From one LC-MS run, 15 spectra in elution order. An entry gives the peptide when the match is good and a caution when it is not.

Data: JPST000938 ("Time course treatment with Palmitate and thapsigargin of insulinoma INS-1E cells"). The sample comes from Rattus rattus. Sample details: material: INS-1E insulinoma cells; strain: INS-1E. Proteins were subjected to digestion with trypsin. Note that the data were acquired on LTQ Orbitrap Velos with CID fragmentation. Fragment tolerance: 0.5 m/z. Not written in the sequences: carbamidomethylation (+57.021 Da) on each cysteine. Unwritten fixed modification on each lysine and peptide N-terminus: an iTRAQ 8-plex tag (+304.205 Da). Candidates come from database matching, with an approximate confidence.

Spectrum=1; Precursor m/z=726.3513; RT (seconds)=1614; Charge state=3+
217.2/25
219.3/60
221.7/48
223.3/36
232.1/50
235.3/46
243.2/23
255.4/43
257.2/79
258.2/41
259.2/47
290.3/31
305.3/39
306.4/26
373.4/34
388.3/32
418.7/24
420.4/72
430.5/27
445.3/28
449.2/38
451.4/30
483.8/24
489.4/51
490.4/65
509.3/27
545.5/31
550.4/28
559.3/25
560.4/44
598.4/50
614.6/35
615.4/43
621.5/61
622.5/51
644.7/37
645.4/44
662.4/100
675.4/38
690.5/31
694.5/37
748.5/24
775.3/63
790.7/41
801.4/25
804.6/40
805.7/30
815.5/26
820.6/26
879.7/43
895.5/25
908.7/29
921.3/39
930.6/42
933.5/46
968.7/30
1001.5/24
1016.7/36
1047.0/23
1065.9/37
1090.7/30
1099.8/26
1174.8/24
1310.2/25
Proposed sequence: LAADEEENADSNM[+31.9898]K
Conf.: 40%
Matched peaks: y1 at 451.4; b2 at 489.4; b3 at 560.4; y2 at 614.6; b4 at 675.4; b5 at 804.6; y4 at 815.5; y5 at 930.6; b6 at 933.5; y6 at 1001.5

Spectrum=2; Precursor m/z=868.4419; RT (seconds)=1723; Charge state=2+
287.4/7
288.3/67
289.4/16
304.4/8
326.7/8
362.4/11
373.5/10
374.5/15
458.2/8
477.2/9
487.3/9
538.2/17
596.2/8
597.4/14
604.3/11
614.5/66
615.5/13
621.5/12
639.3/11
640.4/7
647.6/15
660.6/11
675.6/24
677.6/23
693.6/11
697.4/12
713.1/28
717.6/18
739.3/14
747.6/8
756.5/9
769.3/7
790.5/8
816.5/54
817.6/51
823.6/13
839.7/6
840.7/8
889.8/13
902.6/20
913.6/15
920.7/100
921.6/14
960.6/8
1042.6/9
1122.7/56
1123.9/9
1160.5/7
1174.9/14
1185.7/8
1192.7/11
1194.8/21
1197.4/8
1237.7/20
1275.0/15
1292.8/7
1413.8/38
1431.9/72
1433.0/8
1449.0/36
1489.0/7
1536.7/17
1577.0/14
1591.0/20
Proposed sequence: SLATQDSDNPDLR
Conf.: 50%
Matched peaks: y2 at 288.3; y5-NH3 at 597.4; y5 at 614.5; y5 M+1 at 615.5; b4 at 677.6; y7 at 816.5; b6-H2O at 902.6; b6 at 920.7; b6 M+1 at 921.6; y9-NH3 at 1042.6; b8 at 1122.7; b8 M+1 at 1123.9; b11-NH3 at 1431.9; b11-NH3 M+1 at 1433.0; b11 at 1449.0

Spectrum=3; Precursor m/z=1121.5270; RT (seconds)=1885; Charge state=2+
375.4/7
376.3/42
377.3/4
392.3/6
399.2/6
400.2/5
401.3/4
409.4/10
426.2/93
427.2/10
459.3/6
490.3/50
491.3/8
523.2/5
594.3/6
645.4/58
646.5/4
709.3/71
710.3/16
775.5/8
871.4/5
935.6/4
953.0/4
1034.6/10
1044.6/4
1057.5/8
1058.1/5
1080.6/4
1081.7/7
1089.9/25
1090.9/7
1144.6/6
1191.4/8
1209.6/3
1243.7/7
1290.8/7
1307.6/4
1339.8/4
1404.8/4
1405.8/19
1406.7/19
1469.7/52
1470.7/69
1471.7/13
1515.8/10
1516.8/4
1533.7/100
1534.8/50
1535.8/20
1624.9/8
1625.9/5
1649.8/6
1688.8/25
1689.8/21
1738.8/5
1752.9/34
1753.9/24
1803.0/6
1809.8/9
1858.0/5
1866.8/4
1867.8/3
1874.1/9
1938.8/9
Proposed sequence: AM[+15.9949]ADPEVQQIMSDPAM[+31.9898]R
Conf.: 60%
Runners-up: AM[+15.9949]ADPEVQQIM[+31.9898]SDPAMR (prob. 25%)
Same sequence; the site is what is uncertain.
Matched peaks, assuming the first: b1 at 376.3; b1 M+1 at 377.3; y3-NH3 at 392.3; y3 at 409.4; b2 at 523.2; b3 at 594.3; y11-H2O 2+ at 645.4; b4 at 709.3; b4 M+1 at 710.3; b6 at 935.6; b7 at 1034.6; y9 at 1080.6; b8-H2O at 1144.6; b9 at 1290.8; y11 at 1307.6; y13-H2O at 1515.8; y13 at 1533.7; y16 at 1866.8; y16 M+1 at 1867.8

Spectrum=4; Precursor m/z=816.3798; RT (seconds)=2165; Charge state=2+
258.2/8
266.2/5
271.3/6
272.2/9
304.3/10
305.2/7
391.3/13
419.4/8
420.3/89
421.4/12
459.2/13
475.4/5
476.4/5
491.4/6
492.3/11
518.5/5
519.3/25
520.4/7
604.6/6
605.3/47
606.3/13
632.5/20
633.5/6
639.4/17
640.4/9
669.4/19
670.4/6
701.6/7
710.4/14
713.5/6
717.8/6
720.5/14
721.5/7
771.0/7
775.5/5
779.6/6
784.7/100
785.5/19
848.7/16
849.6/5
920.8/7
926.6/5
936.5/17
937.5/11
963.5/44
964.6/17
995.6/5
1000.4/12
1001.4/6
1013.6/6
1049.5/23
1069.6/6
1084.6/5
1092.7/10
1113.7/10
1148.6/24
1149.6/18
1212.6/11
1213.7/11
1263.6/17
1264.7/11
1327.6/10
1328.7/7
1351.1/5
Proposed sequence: DVLSEDEW[+31.9898]M[+15.9949]R
Conf.: 85%
Elemental formula: C61[13C]7H106N17[15N]O26S
Matched peaks: b1 at 420.3; b1 M+1 at 421.4; a2 at 491.4; b2 at 519.3; b2 M+1 at 520.4; a3 at 604.6; b3 at 632.5; b3 M+1 at 633.5; y4 at 669.4; y4 M+1 at 670.4; b4-H2O at 701.6; b5 at 848.7; b5 M+1 at 849.6; b6 at 963.5; b6 M+1 at 964.6; y7 at 1000.4; y7 M+1 at 1001.4; b7 at 1092.7; y8 at 1113.7; y9 at 1212.6

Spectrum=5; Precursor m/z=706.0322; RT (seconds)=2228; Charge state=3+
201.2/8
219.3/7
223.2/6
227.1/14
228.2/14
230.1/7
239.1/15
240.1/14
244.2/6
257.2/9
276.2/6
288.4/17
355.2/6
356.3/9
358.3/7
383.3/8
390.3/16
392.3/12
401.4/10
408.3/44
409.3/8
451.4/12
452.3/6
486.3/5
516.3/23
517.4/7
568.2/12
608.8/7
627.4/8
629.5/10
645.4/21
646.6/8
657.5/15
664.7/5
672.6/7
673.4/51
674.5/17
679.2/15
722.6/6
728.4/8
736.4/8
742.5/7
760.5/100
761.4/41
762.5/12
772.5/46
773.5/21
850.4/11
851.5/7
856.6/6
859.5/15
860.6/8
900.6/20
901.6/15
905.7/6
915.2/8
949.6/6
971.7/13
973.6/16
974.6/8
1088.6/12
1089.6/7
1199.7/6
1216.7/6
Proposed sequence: SP[+15.9949]PAVQQDNVDEDLIR
Conf.: 35%
Runners-up: SPP[+15.9949]AVQQDNVDEDLIR (prob. 35%)
Same sequence; the site is what is uncertain.
Matched peaks, assuming the first: y3 2+ at 201.2; y2 at 288.4; y3-H2O at 383.3; b1 at 392.3; y3 at 401.4; y4 at 516.3; y4 M+1 at 517.4; y10 2+ at 608.8; y5-H2O at 627.4; b9 2+ at 629.5; y5 at 645.4; y5 M+1 at 646.6; b4 at 673.4; b4 M+1 at 674.5; b10 2+ at 679.2; y12 2+ at 722.6; b11 2+ at 736.4; y6 at 760.5; y6 M+1 at 761.4; b5 at 772.5; b5 M+1 at 773.5; y7 at 859.5; y7 M+1 at 860.6; b6 at 900.6; b14 2+ at 915.2; b15 2+ at 971.7; y8 at 973.6; y8 M+1 at 974.6; y9 at 1088.6; y9 M+1 at 1089.6; y10 at 1216.7

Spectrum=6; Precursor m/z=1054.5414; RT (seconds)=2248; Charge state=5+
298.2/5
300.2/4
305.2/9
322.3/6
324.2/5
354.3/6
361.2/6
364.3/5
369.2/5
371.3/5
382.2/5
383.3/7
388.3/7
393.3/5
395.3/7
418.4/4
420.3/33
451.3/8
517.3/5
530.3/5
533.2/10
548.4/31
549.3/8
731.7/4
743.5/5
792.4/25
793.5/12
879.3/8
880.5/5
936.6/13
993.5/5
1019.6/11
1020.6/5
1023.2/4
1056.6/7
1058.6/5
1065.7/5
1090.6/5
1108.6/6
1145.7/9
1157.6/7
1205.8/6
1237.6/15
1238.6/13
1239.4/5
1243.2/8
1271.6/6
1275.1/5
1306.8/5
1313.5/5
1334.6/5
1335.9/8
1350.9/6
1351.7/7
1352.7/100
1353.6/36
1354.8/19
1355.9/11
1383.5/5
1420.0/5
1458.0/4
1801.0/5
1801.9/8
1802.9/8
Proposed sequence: DYCGCM[+15.9949]IIEDEEAPIAITLDDTKPDGSLPAIMGFILARK selected as M+1
Conf.: 30%
Runners-up: DYCGCMIIEDEEAPIAITLDDTKPDGSLPAIM[+15.9949]GFILARK selected as M+1 (prob. 20%)
Same sequence; the site is what is uncertain.
Matched peaks, assuming the first: b1 at 420.3; y1 at 451.3; y7-H2O at 1090.6; y7 at 1108.6; y9 at 1352.7; y9 M+1 at 1353.6

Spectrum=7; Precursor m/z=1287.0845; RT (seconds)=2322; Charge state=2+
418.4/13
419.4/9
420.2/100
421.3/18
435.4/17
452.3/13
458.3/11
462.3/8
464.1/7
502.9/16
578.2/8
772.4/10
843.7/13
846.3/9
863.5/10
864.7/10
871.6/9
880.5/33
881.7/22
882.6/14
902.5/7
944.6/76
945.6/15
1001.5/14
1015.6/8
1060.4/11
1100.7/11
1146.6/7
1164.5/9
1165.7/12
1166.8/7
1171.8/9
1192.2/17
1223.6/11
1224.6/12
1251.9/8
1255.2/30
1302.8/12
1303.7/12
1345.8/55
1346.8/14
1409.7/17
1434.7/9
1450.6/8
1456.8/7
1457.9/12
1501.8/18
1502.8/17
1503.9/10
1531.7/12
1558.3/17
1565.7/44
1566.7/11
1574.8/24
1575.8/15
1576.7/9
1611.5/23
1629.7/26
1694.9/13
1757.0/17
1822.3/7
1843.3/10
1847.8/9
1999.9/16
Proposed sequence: DMGEM[+31.9898]VTQGQTDAQYM[+15.9949]FLR
Conf.: 30%
Runners-up: DM[+31.9898]GEMVTQGQTDAQYM[+15.9949]FLR (prob. 5%)
Same sequence; the site is what is uncertain.
Matched peaks, assuming the first: y3-NH3 at 418.4; b1 at 420.2; b1 M+1 at 421.3; y3 at 435.4; y7 at 944.6; y7 M+1 at 945.6; b7 at 1100.7; y11 at 1345.8; y11 M+1 at 1346.8; y12-NH3 at 1456.8; y13 at 1574.8; y13 M+1 at 1575.8; b12 at 1629.7

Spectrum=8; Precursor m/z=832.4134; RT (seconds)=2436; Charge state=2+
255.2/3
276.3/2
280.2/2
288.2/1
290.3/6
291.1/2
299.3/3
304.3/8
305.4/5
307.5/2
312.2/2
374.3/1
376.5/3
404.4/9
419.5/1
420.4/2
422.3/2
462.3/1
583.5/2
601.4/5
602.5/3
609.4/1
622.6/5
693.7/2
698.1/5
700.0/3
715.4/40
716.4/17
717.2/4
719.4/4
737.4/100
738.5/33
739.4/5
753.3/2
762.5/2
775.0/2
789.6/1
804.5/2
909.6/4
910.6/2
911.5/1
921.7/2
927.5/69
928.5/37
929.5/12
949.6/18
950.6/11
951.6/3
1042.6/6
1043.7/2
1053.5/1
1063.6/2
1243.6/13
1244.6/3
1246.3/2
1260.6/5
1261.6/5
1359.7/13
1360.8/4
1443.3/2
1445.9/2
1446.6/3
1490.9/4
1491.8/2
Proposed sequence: VW[+31.9898]DPDNPLTDR
Conf.: 90%
Elemental formula: C65[13C]7H110N19[15N]O25
Matched peaks: y2 at 290.3; a1 at 376.5; b1 at 404.4; y5-H2O at 583.5; y5 at 601.4; b2 at 622.6; y6 at 715.4; y6 M+1 at 716.4; b3-H2O at 719.4; b3 at 737.4; b3 M+1 at 738.5; y8-H2O at 909.6; y8 at 927.5; y8 M+1 at 928.5; b5 at 949.6; b5 M+1 at 950.6; y9 at 1042.6; y9 M+1 at 1043.7; b6 at 1063.6; y10-NH3 at 1243.6; y10-NH3 M+1 at 1244.6; y10 at 1260.6; y10 M+1 at 1261.6

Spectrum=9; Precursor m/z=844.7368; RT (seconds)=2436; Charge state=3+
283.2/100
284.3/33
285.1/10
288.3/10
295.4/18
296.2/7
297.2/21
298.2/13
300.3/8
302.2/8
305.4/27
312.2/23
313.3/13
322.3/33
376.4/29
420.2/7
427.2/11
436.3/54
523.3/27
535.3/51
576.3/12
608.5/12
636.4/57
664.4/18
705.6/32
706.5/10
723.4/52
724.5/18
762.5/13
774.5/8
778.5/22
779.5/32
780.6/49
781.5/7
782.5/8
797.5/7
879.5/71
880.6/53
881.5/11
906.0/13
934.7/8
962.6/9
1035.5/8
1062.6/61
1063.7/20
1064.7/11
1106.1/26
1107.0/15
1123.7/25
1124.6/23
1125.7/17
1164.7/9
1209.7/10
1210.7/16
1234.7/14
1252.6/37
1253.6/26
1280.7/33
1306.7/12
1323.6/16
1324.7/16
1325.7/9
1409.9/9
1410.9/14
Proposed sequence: AM[+15.9949]LSGPGQFAENETN[+0.9840]EVNFR
Conf.: 70%
Runners-up: AM[+15.9949]LSGPGQFAEN[+0.9840]ETNEVNFR (prob. 25%)
Same sequence; the site is what is uncertain.
Matched peaks, assuming the first: y2 at 322.3; b1 at 376.4; y3 at 436.3; b2 at 523.3; y4 at 535.3; a3 at 608.5; b3 at 636.4; y5 at 664.4; b11 2+ at 705.6; b4 at 723.4; b4 M+1 at 724.5; b5-H2O or b12 2+ at 762.5; y6 at 779.5; b5 at 780.6; b5 M+1 at 781.5; b8 at 1062.6; b8 M+1 at 1063.7; b18 2+ at 1106.1; y9 at 1123.7; y9 M+1 at 1124.6; b9 at 1209.7; y10 at 1252.6; y10 M+1 at 1253.6; b10 at 1280.7; y11 at 1323.6; y11 M+1 at 1324.7; b11 at 1409.9

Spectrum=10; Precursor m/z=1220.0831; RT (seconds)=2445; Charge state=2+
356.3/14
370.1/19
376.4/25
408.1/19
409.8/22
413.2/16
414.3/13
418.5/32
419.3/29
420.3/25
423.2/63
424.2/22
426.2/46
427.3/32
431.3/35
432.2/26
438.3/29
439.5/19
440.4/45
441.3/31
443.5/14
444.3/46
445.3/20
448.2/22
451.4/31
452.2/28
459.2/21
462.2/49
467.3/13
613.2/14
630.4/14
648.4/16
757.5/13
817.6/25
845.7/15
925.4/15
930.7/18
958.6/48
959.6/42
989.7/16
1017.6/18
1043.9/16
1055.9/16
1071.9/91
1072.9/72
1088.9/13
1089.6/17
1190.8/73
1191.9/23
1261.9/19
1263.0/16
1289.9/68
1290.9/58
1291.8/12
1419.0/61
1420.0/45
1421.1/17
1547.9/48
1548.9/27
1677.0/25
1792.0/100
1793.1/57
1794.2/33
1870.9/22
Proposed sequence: ARQNALLFAEEEDGEAGAED
Conf.: 99%
Elemental formula: C95[13C]7H159N28[15N]O40
Matched peaks: b1 at 376.4; y5-H2O at 444.3; y5 at 462.2; y7-H2O at 630.4; y7 at 648.4; b4-NH3 at 757.5; a5 at 817.6; b5 at 845.7; a6 at 930.7; b6 at 958.6; b15 2+ at 989.7; b7 at 1071.9; b7 M+1 at 1072.9; a8 at 1190.8; a9 at 1261.9; b9 at 1289.9; b9 M+1 at 1290.9; b11 at 1547.9; b11 M+1 at 1548.9; b12 at 1677.0; b13 at 1792.0; b13 M+1 at 1793.1

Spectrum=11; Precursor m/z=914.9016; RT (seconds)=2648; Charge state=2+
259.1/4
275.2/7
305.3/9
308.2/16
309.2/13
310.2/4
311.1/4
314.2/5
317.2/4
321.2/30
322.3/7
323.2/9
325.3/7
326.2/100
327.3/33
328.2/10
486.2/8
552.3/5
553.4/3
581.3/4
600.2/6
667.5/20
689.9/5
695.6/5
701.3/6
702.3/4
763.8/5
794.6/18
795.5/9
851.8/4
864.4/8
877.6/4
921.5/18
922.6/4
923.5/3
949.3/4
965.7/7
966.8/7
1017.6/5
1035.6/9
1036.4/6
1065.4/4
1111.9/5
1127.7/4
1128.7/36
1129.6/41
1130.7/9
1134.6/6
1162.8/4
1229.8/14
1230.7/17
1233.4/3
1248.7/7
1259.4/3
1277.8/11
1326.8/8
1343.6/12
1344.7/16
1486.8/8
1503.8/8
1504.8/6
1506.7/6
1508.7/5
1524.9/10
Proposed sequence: FENVNGYTNCCF
Conf.: 99%
Elemental formula: C72[13C]7H113N20[15N]O25S2
Matched peaks: y2-H2O at 308.2; y2 at 326.2; y3 at 486.2; y4 at 600.2; a3 at 667.5; b3 at 695.6; y5 at 701.3; b4 at 794.6; b4 M+1 at 795.5; y6 at 864.4; y7 at 921.5; y7 M+1 at 922.6; b6 at 965.7; y8-H2O at 1017.6; y8 at 1035.6; y8 M+1 at 1036.4; b7 at 1128.7; y9 at 1134.6; b8 at 1229.8; y10-H2O at 1230.7; y10 at 1248.7; b9-NH3 at 1326.8; b10-NH3 at 1486.8; b10 at 1503.8; b10 M+1 at 1504.8

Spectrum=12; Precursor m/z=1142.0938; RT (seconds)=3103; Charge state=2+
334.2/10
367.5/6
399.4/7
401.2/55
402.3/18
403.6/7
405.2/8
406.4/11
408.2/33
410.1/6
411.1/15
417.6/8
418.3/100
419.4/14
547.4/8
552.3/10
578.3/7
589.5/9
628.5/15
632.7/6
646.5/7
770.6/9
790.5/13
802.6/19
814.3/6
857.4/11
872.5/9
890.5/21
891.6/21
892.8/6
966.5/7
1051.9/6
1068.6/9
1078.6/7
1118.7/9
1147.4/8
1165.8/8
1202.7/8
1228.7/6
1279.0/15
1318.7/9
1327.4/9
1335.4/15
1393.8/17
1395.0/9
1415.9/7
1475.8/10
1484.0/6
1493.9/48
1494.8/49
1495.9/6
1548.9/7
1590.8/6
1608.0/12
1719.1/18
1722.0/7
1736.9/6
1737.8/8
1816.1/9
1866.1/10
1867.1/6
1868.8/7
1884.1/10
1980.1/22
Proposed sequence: LEENPYDLDAW[+31.9898]SILIR
Conf.: 65%
Matched peaks: y3 at 401.2; y3 M+1 at 402.3; b1 at 418.3; b1 M+1 at 419.4; b2 at 547.4; b4 at 790.5; y6-NH3 at 802.6; y7-H2O at 872.5; y7 at 890.5; y9 at 1118.7; b7 at 1165.8; b8 at 1279.0; b9 at 1393.8; y12-H2O at 1475.8; y12 at 1493.9; y12 M+1 at 1494.8; y13-NH3 at 1590.8; y13 at 1608.0; y14-H2O at 1719.1; y14 at 1736.9; y14 M+1 at 1737.8; y15 at 1866.1; y15 M+1 at 1867.1

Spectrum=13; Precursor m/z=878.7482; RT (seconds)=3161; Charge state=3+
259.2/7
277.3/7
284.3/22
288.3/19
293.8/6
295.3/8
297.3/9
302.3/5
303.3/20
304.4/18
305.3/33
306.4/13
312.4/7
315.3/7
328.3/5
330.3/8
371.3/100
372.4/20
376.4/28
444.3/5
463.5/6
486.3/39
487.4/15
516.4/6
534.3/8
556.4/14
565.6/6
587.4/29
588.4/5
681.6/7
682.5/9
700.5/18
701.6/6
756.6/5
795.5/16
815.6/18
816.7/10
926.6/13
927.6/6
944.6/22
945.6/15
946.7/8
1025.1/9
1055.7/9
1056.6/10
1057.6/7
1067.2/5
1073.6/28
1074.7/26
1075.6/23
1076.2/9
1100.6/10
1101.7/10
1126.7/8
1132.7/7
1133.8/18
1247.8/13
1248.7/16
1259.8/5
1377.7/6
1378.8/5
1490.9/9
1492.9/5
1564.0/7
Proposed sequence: ASAFNSW[+31.9898]FENAEEDLTDPVR
Conf.: 85%
Elemental formula: C108[13C]7H168N29[15N]O41
Matched peaks: y3 at 371.3; y3 M+1 at 372.4; b1 at 376.4; y4 at 486.3; y4 M+1 at 487.4; b3-H2O at 516.4; b3 at 534.3; y5 at 587.4; y5 M+1 at 588.4; b4 at 681.6; y6-H2O at 682.5; y6 at 700.5; y6 M+1 at 701.6; b5 at 795.5; y7 at 815.6; y7 M+1 at 816.7; y8-H2O at 926.6; y8 at 944.6; y8 M+1 at 945.6; y9-NH3 at 1056.6; y9-NH3 M+1 at 1057.6; y9 at 1073.6; b7 at 1100.6; y10-H2O at 1126.7; b17 2+ at 1132.7; b8 at 1247.8

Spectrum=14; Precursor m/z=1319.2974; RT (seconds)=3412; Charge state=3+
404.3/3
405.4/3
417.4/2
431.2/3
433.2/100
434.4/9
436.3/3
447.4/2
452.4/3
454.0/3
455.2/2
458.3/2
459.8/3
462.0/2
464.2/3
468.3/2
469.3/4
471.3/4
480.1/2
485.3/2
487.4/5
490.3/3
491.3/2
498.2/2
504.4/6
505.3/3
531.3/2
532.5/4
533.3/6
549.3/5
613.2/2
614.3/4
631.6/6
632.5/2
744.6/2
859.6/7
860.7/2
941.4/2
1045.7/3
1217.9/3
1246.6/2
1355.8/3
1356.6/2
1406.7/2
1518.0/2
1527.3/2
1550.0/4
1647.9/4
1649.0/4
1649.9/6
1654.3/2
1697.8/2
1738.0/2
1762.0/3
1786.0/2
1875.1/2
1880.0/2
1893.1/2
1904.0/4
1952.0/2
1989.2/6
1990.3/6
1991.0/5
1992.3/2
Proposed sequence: QVVIDGETCLLDILDTAGQEEYSAM[+31.9898]RDQYMR
Conf.: 30%
Matched peaks: b1 at 433.2; b1 M+1 at 434.4; y3 at 469.3; a2 at 504.4; b2 at 532.5; b3 at 631.6; b3 M+1 at 632.5; b4 at 744.6; b5 at 859.6; b5 M+1 at 860.7; b12 at 1647.9; b12 M+1 at 1649.0; b15 at 1989.2; b15 M+1 at 1990.3

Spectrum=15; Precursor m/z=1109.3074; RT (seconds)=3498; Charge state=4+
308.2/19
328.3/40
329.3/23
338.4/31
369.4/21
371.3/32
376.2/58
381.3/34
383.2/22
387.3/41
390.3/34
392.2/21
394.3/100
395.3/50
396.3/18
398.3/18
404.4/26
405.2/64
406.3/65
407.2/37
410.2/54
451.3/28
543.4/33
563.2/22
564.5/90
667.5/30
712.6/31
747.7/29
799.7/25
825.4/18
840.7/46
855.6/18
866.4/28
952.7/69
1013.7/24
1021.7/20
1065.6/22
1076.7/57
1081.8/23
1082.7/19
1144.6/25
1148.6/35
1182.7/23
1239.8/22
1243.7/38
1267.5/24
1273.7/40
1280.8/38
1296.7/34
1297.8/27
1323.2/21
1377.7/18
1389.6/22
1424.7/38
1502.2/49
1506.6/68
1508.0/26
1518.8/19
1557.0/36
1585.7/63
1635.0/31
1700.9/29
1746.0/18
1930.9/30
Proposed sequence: ATPPQIVN[+0.9840]GDHYCGDYELFVEAVEQNTLQEFLK
Conf.: 45%
Runners-up: ATPPQIVNGDHYCGDYELFVEAVEQNTLQEFLK selected as M+1 (prob. 25%); ATPPQIVNGDHYCGDYELFVEAVEQN[+0.9840]TLQEFLK (prob. 10%); ATPPQIVNGDHYCGDYELFVEAVEQ[+0.9840]NTLQEFLK (prob. 5%)
A deamidated peptide is hard to tell from a heavier isotope of the unmodified one.
Matched peaks, assuming the first: b1 at 376.2; y1 at 451.3; y2 at 564.5; y4 at 840.7; y6 at 1081.8; y6 M+1 at 1082.7; y7 at 1182.7; y8 at 1296.7; y8 M+1 at 1297.8; y9 at 1424.7; b15 at 1930.9